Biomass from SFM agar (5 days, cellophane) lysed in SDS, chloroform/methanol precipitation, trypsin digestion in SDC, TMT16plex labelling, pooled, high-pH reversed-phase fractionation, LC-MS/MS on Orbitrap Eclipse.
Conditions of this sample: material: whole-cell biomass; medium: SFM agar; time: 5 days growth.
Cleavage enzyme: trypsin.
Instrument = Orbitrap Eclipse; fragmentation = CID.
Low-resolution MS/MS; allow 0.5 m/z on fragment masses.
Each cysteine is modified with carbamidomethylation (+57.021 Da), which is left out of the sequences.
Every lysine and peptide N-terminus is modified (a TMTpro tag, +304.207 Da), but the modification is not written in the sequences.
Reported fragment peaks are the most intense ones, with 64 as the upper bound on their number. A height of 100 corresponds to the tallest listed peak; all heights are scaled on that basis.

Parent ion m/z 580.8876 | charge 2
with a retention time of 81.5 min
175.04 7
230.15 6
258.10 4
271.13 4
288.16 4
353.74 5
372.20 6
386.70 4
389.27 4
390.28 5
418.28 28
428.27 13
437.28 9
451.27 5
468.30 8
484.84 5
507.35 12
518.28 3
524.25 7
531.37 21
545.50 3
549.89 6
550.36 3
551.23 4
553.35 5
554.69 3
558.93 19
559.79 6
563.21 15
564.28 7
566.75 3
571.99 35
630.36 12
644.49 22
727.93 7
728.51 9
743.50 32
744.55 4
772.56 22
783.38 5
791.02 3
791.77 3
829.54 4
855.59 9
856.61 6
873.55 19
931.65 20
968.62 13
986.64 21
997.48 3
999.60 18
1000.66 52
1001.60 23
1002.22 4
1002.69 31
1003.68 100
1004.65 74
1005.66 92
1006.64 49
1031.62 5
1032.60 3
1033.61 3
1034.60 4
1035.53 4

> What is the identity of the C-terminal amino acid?
Arginine, written R.

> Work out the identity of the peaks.
571.99 (p-H2O++), 743.50 (y6+), 418.28 (b1+), 772.56 (b4+), 644.49 (b3+), 531.37 (b2+), 986.64 (b6+), 873.55 (b5+), 968.62 (b6-H2O+), 630.36 (y5+), 855.59 (b5-H2O+), 175.04 (y1+), 390.28 (a1+), 271.13 (y2-NH3+), 389.27 (y3+), 288.16 (y2+)

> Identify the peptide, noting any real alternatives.
LLLQTLR
Certainty: near certain
Also possible: none

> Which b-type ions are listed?
b1, b2, b3, b4, b5 and b6.